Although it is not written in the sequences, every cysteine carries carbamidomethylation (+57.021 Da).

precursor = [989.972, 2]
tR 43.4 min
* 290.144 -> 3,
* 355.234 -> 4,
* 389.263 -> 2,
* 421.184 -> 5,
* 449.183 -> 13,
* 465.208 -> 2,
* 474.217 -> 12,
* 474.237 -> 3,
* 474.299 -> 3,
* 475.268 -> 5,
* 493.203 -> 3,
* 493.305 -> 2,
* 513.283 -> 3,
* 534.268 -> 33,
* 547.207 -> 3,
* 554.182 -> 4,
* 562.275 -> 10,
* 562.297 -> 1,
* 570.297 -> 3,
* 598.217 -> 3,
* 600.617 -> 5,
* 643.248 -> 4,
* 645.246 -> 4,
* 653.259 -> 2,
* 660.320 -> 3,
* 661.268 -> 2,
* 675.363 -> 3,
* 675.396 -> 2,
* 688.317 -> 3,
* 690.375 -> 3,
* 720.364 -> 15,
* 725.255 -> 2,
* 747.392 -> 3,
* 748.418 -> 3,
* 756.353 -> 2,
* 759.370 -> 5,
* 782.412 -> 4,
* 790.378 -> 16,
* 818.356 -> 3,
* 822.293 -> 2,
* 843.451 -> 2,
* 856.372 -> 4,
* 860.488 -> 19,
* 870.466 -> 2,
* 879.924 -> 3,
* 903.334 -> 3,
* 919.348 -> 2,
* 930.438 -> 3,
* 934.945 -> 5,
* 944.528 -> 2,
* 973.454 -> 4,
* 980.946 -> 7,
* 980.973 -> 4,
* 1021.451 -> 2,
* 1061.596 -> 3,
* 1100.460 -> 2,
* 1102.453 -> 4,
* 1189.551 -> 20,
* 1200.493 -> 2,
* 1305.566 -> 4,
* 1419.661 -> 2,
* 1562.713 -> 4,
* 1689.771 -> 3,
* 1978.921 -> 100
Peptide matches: {"YGPMIIDPAGEDPVAYDR": "75%"}
Matched peaks:
y2 290.144
y6 720.364
y9 1021.451
y11 1189.551
y16^2+ 879.924
b4 449.183
b5 562.275
b6 675.363
b7 790.378
b16 1689.771
y7-17 818.356
a5 534.268
precursor-18^2+ 980.946
precursor 1978.921
int PMIID 570.297

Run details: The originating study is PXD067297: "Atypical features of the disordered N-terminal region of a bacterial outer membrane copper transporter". The sample comes from Caulobacter vibrioides NA1000. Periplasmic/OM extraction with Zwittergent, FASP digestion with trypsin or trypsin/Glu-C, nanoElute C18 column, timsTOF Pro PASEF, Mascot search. Conditions of this sample: strain: NA1000; medium: PYE. enzyme=trypsin. The measurements were made on timsTOF Pro.